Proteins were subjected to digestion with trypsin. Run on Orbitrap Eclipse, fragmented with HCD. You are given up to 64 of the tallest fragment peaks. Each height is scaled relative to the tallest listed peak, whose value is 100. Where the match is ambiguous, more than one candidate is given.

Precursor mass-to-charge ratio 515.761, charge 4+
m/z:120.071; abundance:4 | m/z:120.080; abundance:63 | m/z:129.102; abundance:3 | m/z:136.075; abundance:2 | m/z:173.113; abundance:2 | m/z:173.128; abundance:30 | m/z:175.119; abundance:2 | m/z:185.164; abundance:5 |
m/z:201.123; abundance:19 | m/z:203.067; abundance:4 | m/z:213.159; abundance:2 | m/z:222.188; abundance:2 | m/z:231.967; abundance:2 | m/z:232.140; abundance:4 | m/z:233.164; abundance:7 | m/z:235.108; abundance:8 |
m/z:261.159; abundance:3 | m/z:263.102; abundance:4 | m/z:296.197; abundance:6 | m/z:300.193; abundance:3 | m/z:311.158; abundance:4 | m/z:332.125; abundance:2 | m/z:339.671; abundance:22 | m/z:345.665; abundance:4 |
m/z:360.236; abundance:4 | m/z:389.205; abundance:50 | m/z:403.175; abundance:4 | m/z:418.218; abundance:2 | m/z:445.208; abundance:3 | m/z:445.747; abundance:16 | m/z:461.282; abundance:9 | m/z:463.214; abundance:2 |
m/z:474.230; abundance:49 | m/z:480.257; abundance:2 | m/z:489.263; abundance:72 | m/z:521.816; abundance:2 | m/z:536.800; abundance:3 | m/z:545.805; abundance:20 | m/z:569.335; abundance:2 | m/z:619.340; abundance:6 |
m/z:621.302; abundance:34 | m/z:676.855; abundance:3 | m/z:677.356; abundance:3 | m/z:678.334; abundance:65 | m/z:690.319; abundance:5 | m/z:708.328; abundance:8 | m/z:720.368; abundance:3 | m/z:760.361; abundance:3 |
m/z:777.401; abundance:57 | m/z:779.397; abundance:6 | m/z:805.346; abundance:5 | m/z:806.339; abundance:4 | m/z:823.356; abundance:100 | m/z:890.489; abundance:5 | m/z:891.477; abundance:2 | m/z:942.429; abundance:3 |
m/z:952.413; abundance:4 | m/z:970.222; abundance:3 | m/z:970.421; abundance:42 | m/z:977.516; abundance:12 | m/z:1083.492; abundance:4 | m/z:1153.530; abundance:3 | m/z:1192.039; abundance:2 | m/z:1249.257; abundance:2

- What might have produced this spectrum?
  - RTTDFSDFLSIVGC[Carbamidomethyl]TKGR | near certain

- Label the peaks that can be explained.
  823.356 [b7], 489.263 [y9^2], 678.334 [y6], 120.080 [imm(F)], 777.401 [y7], 389.205 [y7^2], 474.230 [b4], 970.421 [b8], 621.302 [b5], 173.128 [int(LS-CO)], 339.671 [y6^2], 545.805 [y10^2], 201.123 [int(LS)], 445.747 [y8^2], 977.516 [y9], 461.282 [y4], 708.328 [b6], 235.108 [int(FS)], 233.164 [int(FL-CO)], 619.340 [y11^2], 690.319 [b6-H2O], 890.489 [y8], 805.346 [b7-H2O], 185.164 [int(IV-CO)], 203.067 [int(SD)], 360.236 [y3], 232.140 [y2], 345.665 [b6-H2O^2], 806.339 [b7-NH3], 403.175 [b7-H2O^2], 952.413 [b8-H2O], 263.102 [int(DF)], 536.800 [y10-H2O^2], 677.356 [y12^2 isotope], 720.368 [b13^2], 261.159 [int(FL)], 676.855 [y12^2], 942.429 [a8], 300.193 [int(SIV)], 463.214 [int(SDFL)], 213.159 [int(IV)], 175.119 [y1], 480.257 [y9-H2O^2]

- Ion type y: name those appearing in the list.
  y1, y2, y3, y4, y6, y7, y8, y9, y10, y11 and y12.

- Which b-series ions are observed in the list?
  b4, b5, b6, b7, b8 and b13.